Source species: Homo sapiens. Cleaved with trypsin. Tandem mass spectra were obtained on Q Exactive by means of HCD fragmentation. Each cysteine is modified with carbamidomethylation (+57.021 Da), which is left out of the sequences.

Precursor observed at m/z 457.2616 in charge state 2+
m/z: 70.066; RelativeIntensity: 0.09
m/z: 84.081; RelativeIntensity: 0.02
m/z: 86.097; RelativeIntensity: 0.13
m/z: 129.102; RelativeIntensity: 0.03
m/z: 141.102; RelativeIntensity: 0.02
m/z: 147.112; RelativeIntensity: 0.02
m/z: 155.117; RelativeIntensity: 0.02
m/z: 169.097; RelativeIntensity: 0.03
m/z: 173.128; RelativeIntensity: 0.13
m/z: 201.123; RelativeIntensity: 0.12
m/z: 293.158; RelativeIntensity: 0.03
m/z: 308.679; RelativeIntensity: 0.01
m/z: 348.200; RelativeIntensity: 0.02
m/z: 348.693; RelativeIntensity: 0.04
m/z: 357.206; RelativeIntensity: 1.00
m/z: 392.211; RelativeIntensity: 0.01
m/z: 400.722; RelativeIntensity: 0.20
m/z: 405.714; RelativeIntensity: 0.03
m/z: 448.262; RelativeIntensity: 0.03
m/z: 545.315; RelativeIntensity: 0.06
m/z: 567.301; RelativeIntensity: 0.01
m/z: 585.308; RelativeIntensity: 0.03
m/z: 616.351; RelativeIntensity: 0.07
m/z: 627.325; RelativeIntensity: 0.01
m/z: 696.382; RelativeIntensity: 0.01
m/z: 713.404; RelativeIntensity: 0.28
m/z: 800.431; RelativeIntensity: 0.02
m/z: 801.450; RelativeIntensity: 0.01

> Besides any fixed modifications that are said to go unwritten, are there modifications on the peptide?
No modification to report.

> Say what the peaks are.
immonium P = 70.066; immonium K-NH3 = 84.081; immonium L/I = 86.097; y1-H2O = 129.102; internal PA-CO = 141.102; y1 = 147.112; internal PA = 169.097; a2 = 173.128; b2 = 201.123; y5(2+) = 308.679; y6-NH3(2+) = 348.693; y6(2+) = 357.206; y7-NH3(2+) = 392.211; y7(2+) = 400.722; prec-H2O(2+) = 448.262; y4 = 545.315; internal PANQR = 567.301; y5 = 616.351; y6-NH3 = 696.382; y6 = 713.404; y7 = 800.431

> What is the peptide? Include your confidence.
LSPANQRK
Probability: 0.90

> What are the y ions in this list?
y1, y4, y5, y6 and y7.